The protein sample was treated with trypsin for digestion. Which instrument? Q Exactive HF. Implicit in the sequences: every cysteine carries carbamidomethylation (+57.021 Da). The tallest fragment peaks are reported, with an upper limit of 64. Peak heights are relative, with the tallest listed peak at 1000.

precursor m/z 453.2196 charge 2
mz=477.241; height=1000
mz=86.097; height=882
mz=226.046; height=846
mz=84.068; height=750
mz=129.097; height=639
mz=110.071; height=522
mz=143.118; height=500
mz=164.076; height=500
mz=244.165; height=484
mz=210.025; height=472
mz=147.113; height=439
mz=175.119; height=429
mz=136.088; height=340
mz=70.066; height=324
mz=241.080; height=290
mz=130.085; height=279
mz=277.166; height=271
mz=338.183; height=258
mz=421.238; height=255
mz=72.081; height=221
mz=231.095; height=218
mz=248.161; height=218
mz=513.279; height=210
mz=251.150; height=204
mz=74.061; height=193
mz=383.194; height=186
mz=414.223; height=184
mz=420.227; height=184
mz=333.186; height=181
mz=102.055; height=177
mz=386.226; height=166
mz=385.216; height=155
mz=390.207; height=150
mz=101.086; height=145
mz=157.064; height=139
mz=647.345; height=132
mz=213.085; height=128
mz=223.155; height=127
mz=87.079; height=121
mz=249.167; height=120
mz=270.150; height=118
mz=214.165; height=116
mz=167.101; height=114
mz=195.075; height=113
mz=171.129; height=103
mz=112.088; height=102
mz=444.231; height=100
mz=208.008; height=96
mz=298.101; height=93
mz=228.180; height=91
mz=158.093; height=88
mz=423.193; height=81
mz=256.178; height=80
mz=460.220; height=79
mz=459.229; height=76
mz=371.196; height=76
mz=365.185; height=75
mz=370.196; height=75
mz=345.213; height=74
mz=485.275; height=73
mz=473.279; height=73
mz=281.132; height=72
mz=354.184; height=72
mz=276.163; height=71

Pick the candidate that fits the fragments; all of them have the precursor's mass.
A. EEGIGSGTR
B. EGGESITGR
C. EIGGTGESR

Result: A, EEGIGSGTR. Ion matches (b and y): 6 for A, 2 for B and 1 for C.

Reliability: very high, 99%
Peak identities:
immonium T	74.061
immonium L/I	86.097
a1	102.055
immonium R-NH3	112.088
y1-NH3	158.093
y1	175.119
a2	231.095
b2-H2O	241.080
y2	276.163
b3-H2O	298.101
y3	333.186
y4	420.227
y5-H2O	459.229
y5-NH3	460.220
y5	477.241
y7	647.345